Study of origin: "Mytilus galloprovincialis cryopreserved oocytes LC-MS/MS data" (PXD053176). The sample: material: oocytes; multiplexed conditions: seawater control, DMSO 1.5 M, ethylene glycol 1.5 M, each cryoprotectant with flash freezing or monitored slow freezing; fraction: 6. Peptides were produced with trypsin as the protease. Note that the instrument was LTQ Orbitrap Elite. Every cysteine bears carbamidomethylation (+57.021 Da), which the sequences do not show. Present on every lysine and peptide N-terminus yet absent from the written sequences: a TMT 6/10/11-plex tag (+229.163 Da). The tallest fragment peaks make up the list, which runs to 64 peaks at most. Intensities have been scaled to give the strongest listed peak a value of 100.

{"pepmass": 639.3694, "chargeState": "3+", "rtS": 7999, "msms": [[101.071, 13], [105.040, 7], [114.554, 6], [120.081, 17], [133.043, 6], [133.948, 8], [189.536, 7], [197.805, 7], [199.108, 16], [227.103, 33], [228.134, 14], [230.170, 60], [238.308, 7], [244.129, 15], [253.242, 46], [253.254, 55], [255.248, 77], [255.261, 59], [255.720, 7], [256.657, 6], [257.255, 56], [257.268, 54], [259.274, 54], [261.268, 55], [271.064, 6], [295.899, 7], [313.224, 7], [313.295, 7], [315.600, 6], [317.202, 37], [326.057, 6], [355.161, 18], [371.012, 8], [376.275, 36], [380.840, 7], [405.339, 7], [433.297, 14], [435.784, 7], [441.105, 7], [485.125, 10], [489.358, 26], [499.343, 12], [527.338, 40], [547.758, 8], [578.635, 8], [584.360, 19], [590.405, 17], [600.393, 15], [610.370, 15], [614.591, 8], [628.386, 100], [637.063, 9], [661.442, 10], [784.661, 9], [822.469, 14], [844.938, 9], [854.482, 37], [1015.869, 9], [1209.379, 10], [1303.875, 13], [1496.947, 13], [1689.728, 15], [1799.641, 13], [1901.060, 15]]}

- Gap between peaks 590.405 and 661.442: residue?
  The separation is 71.037, consistent with alanine (A) at residue mass 71.037.

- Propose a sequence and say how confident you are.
  SPLTPEQICATLK
Probability: 99%

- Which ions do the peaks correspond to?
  {"Q immonium": 101.071, "C(cam) immonium": 133.043, "intact tag": 230.170, "b(1)": 317.202, "internal-PEQ": 355.161, "y(1)": 376.275, "y(2)": 489.358, "a(3)": 499.343, "b(3)": 527.338, "y(3)": 590.405, "a(4)": 600.393, "b(4)-H2O": 610.370, "b(4)": 628.386, "y(4)": 661.442, "b(6)": 854.482}

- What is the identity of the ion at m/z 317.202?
  The ion at m/z 317.202 is b(1), corresponding to the first residue (S), charge 1+.